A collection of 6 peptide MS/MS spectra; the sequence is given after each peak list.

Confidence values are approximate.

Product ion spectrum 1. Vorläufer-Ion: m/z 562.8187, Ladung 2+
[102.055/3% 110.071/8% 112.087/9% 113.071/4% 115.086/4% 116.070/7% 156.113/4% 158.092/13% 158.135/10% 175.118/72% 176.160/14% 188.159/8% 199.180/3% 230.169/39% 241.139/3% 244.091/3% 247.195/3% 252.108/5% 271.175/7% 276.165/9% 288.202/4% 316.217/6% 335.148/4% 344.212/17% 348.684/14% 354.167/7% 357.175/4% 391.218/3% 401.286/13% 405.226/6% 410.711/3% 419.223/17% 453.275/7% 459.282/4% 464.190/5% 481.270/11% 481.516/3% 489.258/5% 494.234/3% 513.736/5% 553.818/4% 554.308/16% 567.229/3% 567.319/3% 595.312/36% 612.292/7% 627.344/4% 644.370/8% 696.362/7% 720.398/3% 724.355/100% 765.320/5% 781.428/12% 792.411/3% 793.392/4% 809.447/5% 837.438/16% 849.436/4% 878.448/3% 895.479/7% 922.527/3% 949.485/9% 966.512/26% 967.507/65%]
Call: [TMT6plex]-NHNELLR
How sure: 90%
Other possibilities: none in contention
Modified residues: a TMT 6/10/11-plex tag on the N-terminus; Share of listed intensity explained: 65%; Backbone bonds with an ion: 6 of 6; Taxon: Nematostella vectensis; Measured neutral mass: 1123.623 Da
Assignments:
[102.055/3%(immonium E) 110.071/8%(immonium H) 112.087/9%(immonium R-NH3) 113.071/4%(unknown) 115.086/4%(unknown) 116.070/7%(unknown) 156.113/4%(unknown) 158.092/13%(y_1-NH3) 158.135/10%(unknown) 175.118/72%(y_1) 176.160/14%(unknown) 188.159/8%(unknown) 199.180/3%(unknown) 230.169/39%(whole tag) 241.139/3%(unknown) 244.091/3%(internal NE) 247.195/3%(unknown) 252.108/5%(internal HN) 271.175/7%(y_2-NH3) 276.165/9%(unknown) 288.202/4%(y_2) 316.217/6%(a_1) 335.148/4%(unknown) 344.212/17%(b_1) 348.684/14%(unknown) 354.167/7%(b_4-NH3 2+) 357.175/4%(internal NEL) 391.218/3%(y_6 2+) 401.286/13%(y_3) 405.226/6%(unknown) 410.711/3%(b_5-NH3 2+) 419.223/17%(b_5 2+) 453.275/7%(a_2) 459.282/4%(unknown) 464.190/5%(unknown) 481.270/11%(b_2) 481.516/3%(unknown) 489.258/5%(unknown) 494.234/3%(internal HNEL) 513.736/5%(unknown) 553.818/4%(prec-H2O 2+) 554.308/16%(prec-NH3 2+) 567.229/3%(unknown) 567.319/3%(a_3) 595.312/36%(b_3) 612.292/7%(unknown) 627.344/4%(y_5-NH3) 644.370/8%(y_5) 696.362/7%(a_4) 720.398/3%(unknown) 724.355/100%(b_4) 765.320/5%(unknown) 781.428/12%(y_6) 792.411/3%(unknown) 793.392/4%(unknown) 809.447/5%(a_5) 837.438/16%(b_5) 849.436/4%(unknown) 878.448/3%(unknown) 895.479/7%(unknown) 922.527/3%(unknown) 949.485/9%(unknown) 966.512/26%(unknown) 967.507/65%(unknown)]

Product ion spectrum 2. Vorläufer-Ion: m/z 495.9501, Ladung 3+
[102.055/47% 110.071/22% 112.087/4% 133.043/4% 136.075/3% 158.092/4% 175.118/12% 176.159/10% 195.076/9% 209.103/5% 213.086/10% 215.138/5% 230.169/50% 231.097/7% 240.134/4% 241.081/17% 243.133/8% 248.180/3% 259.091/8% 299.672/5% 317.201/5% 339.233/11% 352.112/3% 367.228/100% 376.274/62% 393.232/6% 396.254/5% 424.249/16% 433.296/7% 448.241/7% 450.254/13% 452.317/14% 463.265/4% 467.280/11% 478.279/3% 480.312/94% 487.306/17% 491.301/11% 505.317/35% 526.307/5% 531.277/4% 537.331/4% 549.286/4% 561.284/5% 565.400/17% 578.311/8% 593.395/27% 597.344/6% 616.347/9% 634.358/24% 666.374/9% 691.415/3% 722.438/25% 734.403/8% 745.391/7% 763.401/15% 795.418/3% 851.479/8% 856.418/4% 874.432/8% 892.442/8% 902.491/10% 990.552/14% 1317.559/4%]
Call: [TMT6plex]-GHLEESLDK[TMT6plex]
How sure: 90%
Other possibilities: none in contention
Modified residues: a TMT 6/10/11-plex tag on the N-terminus and a TMT 6/10/11-plex tag on K9; Share of listed intensity explained: 26%; Backbone bonds with an ion: 6 of 8; Taxon: Nematostella vectensis; Measured neutral mass: 1484.828 Da
Assignments:
[102.055/47%(immonium E) 110.071/22%(immonium H) 112.087/4%(unknown) 133.043/4%(unknown) 136.075/3%(unknown) 158.092/4%(unknown) 175.118/12%(unknown) 176.159/10%(unknown) 195.076/9%(unknown) 209.103/5%(unknown) 213.086/10%(unknown) 215.138/5%(unknown) 230.169/50%(whole tag) 231.097/7%(unknown) 240.134/4%(unknown) 241.081/17%(unknown) 243.133/8%(unknown) 248.180/3%(unknown) 259.091/8%(unknown) 299.672/5%(unknown) 317.201/5%(unknown) 339.233/11%(unknown) 352.112/3%(unknown) 367.228/100%(unknown) 376.274/62%(y_1) 393.232/6%(unknown) 396.254/5%(a_2) 424.249/16%(b_2) 433.296/7%(unknown) 448.241/7%(unknown) 450.254/13%(unknown) 452.317/14%(unknown) 463.265/4%(unknown) 467.280/11%(unknown) 478.279/3%(unknown) 480.312/94%(unknown) 487.306/17%(unknown) 491.301/11%(y_2) 505.317/35%(unknown) 526.307/5%(unknown) 531.277/4%(unknown) 537.331/4%(b_3) 549.286/4%(unknown) 561.284/5%(unknown) 565.400/17%(unknown) 578.311/8%(unknown) 593.395/27%(unknown) 597.344/6%(unknown) 616.347/9%(unknown) 634.358/24%(unknown) 666.374/9%(b_4) 691.415/3%(y_4) 722.438/25%(unknown) 734.403/8%(unknown) 745.391/7%(unknown) 763.401/15%(unknown) 795.418/3%(b_5) 851.479/8%(unknown) 856.418/4%(unknown) 874.432/8%(unknown) 892.442/8%(unknown) 902.491/10%(unknown) 990.552/14%(unknown) 1317.559/4%(unknown)]

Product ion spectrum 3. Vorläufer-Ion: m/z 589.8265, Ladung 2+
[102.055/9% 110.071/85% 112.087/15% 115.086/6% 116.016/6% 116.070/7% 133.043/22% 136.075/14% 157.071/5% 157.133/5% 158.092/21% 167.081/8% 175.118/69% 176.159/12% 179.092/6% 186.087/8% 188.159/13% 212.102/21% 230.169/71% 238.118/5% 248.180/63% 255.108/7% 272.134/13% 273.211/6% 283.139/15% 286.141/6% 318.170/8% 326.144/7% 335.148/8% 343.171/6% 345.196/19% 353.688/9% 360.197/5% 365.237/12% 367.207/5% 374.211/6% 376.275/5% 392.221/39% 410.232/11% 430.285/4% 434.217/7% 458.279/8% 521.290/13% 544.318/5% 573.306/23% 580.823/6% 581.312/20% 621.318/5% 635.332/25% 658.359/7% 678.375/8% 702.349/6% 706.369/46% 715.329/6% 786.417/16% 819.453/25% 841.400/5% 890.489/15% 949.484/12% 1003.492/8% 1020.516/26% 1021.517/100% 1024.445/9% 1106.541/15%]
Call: [TMT6plex]-YQNALANR
How sure: 99%
Other possibilities: none in contention
Modified residues: a TMT 6/10/11-plex tag on the N-terminus; Share of listed intensity explained: 38%; Backbone bonds with an ion: 7 of 7; Taxon: Nematostella vectensis; Measured neutral mass: 1177.638 Da
Assignments:
[102.055/9%(unknown) 110.071/85%(unknown) 112.087/15%(immonium R-NH3) 115.086/6%(unknown) 116.016/6%(unknown) 116.070/7%(unknown) 133.043/22%(unknown) 136.075/14%(immonium Y) 157.071/5%(unknown) 157.133/5%(unknown) 158.092/21%(y_1-NH3) 167.081/8%(unknown) 175.118/69%(y_1) 176.159/12%(unknown) 179.092/6%(unknown) 186.087/8%(unknown) 188.159/13%(unknown) 212.102/21%(unknown) 230.169/71%(whole tag) 238.118/5%(unknown) 248.180/63%(unknown) 255.108/7%(unknown) 272.134/13%(y_2-NH3) 273.211/6%(unknown) 283.139/15%(unknown) 286.141/6%(unknown) 318.170/8%(unknown) 326.144/7%(unknown) 335.148/8%(unknown) 343.171/6%(y_3-NH3) 345.196/19%(unknown) 353.688/9%(unknown) 360.197/5%(y_3) 365.237/12%(a_1) 367.207/5%(unknown) 374.211/6%(unknown) 376.275/5%(unknown) 392.221/39%(unknown) 410.232/11%(unknown) 430.285/4%(unknown) 434.217/7%(unknown) 458.279/8%(unknown) 521.290/13%(b_2) 544.318/5%(y_5) 573.306/23%(unknown) 580.823/6%(prec-H2O 2+) 581.312/20%(prec-NH3 2+) 621.318/5%(unknown) 635.332/25%(b_3) 658.359/7%(y_6) 678.375/8%(a_4) 702.349/6%(unknown) 706.369/46%(b_4) 715.329/6%(unknown) 786.417/16%(y_7) 819.453/25%(b_5) 841.400/5%(unknown) 890.489/15%(b_6) 949.484/12%(unknown) 1003.492/8%(unknown) 1020.516/26%(unknown) 1021.517/100%(unknown) 1024.445/9%(unknown) 1106.541/15%(unknown)]

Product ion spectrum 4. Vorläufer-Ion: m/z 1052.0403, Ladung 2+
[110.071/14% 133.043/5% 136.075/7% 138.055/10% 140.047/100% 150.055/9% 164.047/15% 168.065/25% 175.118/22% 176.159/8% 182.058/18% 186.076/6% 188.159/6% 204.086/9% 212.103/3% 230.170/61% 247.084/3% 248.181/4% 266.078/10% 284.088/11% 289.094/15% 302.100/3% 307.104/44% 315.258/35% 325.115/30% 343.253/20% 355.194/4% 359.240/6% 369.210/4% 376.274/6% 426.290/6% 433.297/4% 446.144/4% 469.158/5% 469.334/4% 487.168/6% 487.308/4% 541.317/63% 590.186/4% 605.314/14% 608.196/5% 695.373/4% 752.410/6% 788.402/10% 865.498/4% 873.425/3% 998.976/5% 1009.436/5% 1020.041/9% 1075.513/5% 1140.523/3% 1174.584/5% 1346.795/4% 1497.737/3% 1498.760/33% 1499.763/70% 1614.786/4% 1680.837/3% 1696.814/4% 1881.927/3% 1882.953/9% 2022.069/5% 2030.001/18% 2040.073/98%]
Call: [TMT6plex]-IM[Oxidation]DPNIVGTEHYEIAR
How sure: 90%
Other possibilities: none in contention
Modified residues: a TMT 6/10/11-plex tag on the N-terminus and oxidation on M2; Share of listed intensity explained: 34%; Backbone bonds with an ion: 7 of 15; Taxon: Nematostella vectensis; Measured neutral mass: 2102.066 Da
Assignments:
[110.071/14%(immonium H) 133.043/5%(unknown) 136.075/7%(immonium Y) 138.055/10%(unknown) 140.047/100%(unknown) 150.055/9%(unknown) 164.047/15%(unknown) 168.065/25%(unknown) 175.118/22%(y_1) 176.159/8%(unknown) 182.058/18%(unknown) 186.076/6%(unknown) 188.159/6%(unknown) 204.086/9%(unknown) 212.103/3%(unknown) 230.170/61%(whole tag) 247.084/3%(unknown) 248.181/4%(unknown) 266.078/10%(unknown) 284.088/11%(unknown) 289.094/15%(unknown) 302.100/3%(unknown) 307.104/44%(unknown) 315.258/35%(a_1) 325.115/30%(unknown) 343.253/20%(b_1) 355.194/4%(unknown) 359.240/6%(y_3) 369.210/4%(unknown) 376.274/6%(unknown) 426.290/6%(b_2-CH4SO) 433.297/4%(unknown) 446.144/4%(unknown) 469.158/5%(unknown) 469.334/4%(unknown) 487.168/6%(unknown) 487.308/4%(unknown) 541.317/63%(b_3-CH4SO) 590.186/4%(unknown) 605.314/14%(b_3) 608.196/5%(unknown) 695.373/4%(unknown) 752.410/6%(b_5-CH4SO) 788.402/10%(y_6) 865.498/4%(b_6-CH4SO) 873.425/3%(unknown) 998.976/5%(unknown) 1009.436/5%(unknown) 1020.041/9%(prec-CH4SO 2+) 1075.513/5%(y_9) 1140.523/3%(unknown) 1174.584/5%(y_10) 1346.795/4%(unknown) 1497.737/3%(unknown) 1498.760/33%(y_13) 1499.763/70%(unknown) 1614.786/4%(unknown) 1680.837/3%(b_13-CH4SO) 1696.814/4%(y_15-CH4SO) 1881.927/3%(unknown) 1882.953/9%(unknown) 2022.069/5%(unknown) 2030.001/18%(unknown) 2040.073/98%(unknown)]

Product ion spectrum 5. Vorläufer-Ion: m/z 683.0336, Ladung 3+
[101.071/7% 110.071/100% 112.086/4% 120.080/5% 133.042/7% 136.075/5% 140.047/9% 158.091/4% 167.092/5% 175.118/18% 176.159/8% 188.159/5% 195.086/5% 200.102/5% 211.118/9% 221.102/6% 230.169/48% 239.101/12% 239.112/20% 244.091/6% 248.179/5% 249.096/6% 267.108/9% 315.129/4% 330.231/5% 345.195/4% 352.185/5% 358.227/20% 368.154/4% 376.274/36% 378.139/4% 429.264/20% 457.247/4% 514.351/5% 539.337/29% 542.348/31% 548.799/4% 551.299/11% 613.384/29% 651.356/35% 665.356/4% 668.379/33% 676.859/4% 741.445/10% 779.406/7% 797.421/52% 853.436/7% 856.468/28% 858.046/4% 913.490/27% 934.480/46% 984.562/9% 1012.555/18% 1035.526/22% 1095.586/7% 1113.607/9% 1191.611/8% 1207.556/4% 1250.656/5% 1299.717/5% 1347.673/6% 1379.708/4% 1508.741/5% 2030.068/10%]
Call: [TMT6plex]-QALAQDGVTHEEYK[TMT6plex]
How sure: 99%
Other possibilities: none in contention
Modified residues: a TMT 6/10/11-plex tag on the N-terminus and a TMT 6/10/11-plex tag on K14; Share of listed intensity explained: 82%; Backbone bonds with an ion: 13 of 13; Taxon: Nematostella vectensis; Measured neutral mass: 2046.079 Da
Assignments:
[101.071/7%(immonium Q) 110.071/100%(immonium H) 112.086/4%(unknown) 120.080/5%(unknown) 133.042/7%(unknown) 136.075/5%(immonium Y) 140.047/9%(unknown) 158.091/4%(unknown) 167.092/5%(unknown) 175.118/18%(unknown) 176.159/8%(unknown) 188.159/5%(unknown) 195.086/5%(unknown) 200.102/5%(internal AQ) 211.118/9%(internal TH-CO) 221.102/6%(internal TH-H2O) 230.169/48%(whole tag) 239.101/12%(unknown) 239.112/20%(internal TH) 244.091/6%(internal QD) 248.179/5%(unknown) 249.096/6%(internal HE-H2O) 267.108/9%(internal HE) 315.129/4%(internal AQD) 330.231/5%(a_1) 345.195/4%(unknown) 352.185/5%(unknown) 358.227/20%(b_1) 368.154/4%(internal THE) 376.274/36%(y_1) 378.139/4%(unknown) 429.264/20%(b_2) 457.247/4%(unknown) 514.351/5%(a_3) 539.337/29%(y_2) 542.348/31%(b_3) 548.799/4%(unknown) 551.299/11%(unknown) 613.384/29%(b_4) 651.356/35%(y_3-NH3) 665.356/4%(unknown) 668.379/33%(y_3) 676.859/4%(unknown) 741.445/10%(b_5) 779.406/7%(y_4-H2O) 797.421/52%(y_4) 853.436/7%(unknown) 856.468/28%(b_6) 858.046/4%(unknown) 913.490/27%(b_7) 934.480/46%(y_5) 984.562/9%(a_8) 1012.555/18%(b_8) 1035.526/22%(y_6) 1095.586/7%(b_9-H2O) 1113.607/9%(b_9) 1191.611/8%(y_8) 1207.556/4%(unknown) 1250.656/5%(b_10) 1299.717/5%(unknown) 1347.673/6%(unknown) 1379.708/4%(b_11) 1508.741/5%(b_12) 2030.068/10%(unknown)]

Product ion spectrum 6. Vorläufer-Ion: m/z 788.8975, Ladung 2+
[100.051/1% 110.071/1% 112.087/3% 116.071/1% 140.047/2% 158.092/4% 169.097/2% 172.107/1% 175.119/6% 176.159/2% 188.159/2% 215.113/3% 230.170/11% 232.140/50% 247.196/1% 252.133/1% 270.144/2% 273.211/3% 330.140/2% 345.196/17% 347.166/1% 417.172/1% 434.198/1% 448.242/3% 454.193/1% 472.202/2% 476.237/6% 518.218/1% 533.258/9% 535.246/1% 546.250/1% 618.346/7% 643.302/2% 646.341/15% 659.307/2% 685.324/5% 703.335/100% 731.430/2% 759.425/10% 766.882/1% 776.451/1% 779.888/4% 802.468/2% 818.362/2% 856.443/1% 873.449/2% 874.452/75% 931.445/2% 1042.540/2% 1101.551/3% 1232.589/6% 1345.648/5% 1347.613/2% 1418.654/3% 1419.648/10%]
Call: [TMT6plex]-DMGLLDPATSDGR
How sure: 99%
Other possibilities: none in contention
Modified residues: a TMT 6/10/11-plex tag on the N-terminus; Share of listed intensity explained: 90%; Backbone bonds with an ion: 11 of 12; Taxon: Nematostella vectensis; Measured neutral mass: 1575.780 Da
Assignments:
[100.051/1%(unknown) 110.071/1%(unknown) 112.087/3%(immonium R-NH3) 116.071/1%(unknown) 140.047/2%(unknown) 158.092/4%(y_1-NH3) 169.097/2%(internal PA) 172.107/1%(unknown) 175.119/6%(y_1) 176.159/2%(unknown) 188.159/2%(unknown) 215.113/3%(y_2-NH3) 230.170/11%(whole tag) 232.140/50%(y_2) 247.196/1%(unknown) 252.133/1%(internal PAT-H2O) 270.144/2%(internal PAT) 273.211/3%(unknown) 330.140/2%(y_3-NH3) 345.196/17%(b_1) 347.166/1%(y_3) 417.172/1%(y_4-NH3) 434.198/1%(y_4) 448.242/3%(a_2) 454.193/1%(unknown) 472.202/2%(internal PATSD) 476.237/6%(b_2) 518.218/1%(y_5-NH3) 533.258/9%(b_3) 535.246/1%(y_5) 546.250/1%(unknown) 618.346/7%(a_4) 643.302/2%(unknown) 646.341/15%(b_4) 659.307/2%(unknown) 685.324/5%(y_7-H2O) 703.335/100%(y_7) 731.430/2%(a_5) 759.425/10%(b_5) 766.882/1%(unknown) 776.451/1%(unknown) 779.888/4%(prec-H2O 2+) 802.468/2%(unknown) 818.362/2%(y_8) 856.443/1%(b_6-H2O) 873.449/2%(unknown) 874.452/75%(b_6) 931.445/2%(y_9) 1042.540/2%(b_8) 1101.551/3%(y_11) 1232.589/6%(y_12) 1345.648/5%(b_11) 1347.613/2%(unknown) 1418.654/3%(unknown) 1419.648/10%(unknown)]

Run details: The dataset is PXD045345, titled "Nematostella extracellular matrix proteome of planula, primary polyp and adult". In terms of species, the sample is from Nematostella vectensis. Protein cleavage by trypsin. The instrument in this experiment was Q Exactive.